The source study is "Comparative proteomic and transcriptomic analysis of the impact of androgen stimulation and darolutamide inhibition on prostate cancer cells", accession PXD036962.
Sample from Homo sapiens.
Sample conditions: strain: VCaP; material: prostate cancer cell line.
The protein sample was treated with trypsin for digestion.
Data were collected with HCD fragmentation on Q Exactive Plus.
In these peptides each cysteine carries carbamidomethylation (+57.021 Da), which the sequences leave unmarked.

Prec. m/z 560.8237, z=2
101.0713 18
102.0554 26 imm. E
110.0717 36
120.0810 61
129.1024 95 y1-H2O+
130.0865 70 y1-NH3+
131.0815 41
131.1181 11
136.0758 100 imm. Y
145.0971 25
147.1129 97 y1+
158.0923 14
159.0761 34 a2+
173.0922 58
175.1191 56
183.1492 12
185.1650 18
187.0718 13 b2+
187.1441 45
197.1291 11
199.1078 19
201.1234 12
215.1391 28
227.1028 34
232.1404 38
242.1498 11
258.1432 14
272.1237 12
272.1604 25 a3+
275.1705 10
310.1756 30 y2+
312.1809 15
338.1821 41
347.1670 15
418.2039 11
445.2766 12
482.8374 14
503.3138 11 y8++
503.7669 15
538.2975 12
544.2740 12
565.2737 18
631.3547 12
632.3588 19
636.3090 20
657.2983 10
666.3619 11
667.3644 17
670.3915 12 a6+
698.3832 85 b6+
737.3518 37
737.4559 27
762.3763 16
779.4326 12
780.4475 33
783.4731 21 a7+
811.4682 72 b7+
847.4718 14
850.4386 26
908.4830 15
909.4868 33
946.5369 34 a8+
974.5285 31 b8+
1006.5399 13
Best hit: DALRLELYK
Match confidence: high, 98%
Modified residues: none
Precursor error: +3.6 ppm
Cleavages seen: 5 of 8
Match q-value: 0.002
Source protein: Golgin subfamily A member 2 (GOLGA2, Q08379)
Organism: Homo sapiens
Observed mass: 1119.633 Da
Order taken from the database: L3-E6